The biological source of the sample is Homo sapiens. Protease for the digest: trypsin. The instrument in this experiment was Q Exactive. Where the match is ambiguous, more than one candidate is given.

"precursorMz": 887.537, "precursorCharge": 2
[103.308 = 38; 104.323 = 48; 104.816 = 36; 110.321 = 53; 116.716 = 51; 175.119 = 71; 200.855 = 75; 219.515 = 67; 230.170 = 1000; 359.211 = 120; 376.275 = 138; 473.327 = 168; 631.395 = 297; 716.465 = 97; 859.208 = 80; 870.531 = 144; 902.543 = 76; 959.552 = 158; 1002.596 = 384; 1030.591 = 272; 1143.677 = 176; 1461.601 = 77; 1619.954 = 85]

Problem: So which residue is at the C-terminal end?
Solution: That is lysine (K).

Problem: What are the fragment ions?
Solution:
mz,ion
230.170,tag ion
359.211,b1
376.275,y1
631.395,y4
716.465,b2
959.552,b5
1002.596,a6
1030.591,b6
1143.677,b7

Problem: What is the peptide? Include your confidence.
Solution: [TMT6plex]-EK[TMT6plex]GEGALPTGK[TMT6plex]
Confidence: 99%

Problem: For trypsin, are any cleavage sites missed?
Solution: No cut occurred after K2, so the count is 1.